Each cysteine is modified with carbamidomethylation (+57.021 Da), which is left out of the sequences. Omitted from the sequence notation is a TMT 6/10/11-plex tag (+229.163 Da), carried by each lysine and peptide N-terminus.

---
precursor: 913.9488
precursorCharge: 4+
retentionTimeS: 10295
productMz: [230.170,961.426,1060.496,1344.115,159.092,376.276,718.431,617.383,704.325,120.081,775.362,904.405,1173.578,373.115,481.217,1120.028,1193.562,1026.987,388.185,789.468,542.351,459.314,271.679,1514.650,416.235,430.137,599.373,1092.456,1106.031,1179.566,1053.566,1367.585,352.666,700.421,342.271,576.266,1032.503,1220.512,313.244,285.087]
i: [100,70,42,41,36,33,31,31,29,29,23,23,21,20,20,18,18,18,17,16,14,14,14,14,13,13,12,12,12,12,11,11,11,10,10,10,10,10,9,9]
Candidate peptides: {"GECQAEGVLFFQGDREWFWDLATGTM[Oxidation]K": "99%"}
Modifications: oxidation on M26 | Share of listed intensity explained: 72% | Protein: Hemopexin (HPX, P02790) | Location: 152-178 | Taxon: Homo sapiens | Order taken from the database: G1-E2, F10-E16, W19-D20, L21-M26
What each peak is: 376.276 = y1 +K | 416.235 = b2 +GE | 576.266 = b3 +C | 704.325 = b4 +Q | 775.362 = b5 +A | 904.405 = b6 +E | 961.426 = b7 +G | 1060.496 = b8 +V | 1173.578 = b9 +L | 1026.987 = b16++ | 1120.028 = b17++ +W | 1193.562 = b18++ +F | 1344.115 = b20++ +WD | 459.314 = y2-CH4SO | 617.383 = y4-CH4SO | 718.431 = y5-CH4SO | 789.468 = y6-CH4SO | 1032.503 = a8 | 120.081 = imm F | 159.092 = imm W | 230.170 = intact tag

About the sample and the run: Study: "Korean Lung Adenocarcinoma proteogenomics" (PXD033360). The sample analysed here came from Homo sapiens. Experimental condition: material: lung tissue; clinical group: never-smoker lung adenocarcinoma without EGFR or ALK alteration; extract: tryptic peptides, high-pH reversed-phase fraction, global proteome; fraction: 2. Peptides were generated by digestion with trypsin. The peptide ions were fragmented by HCD; the mass spectrometer was Q Exactive.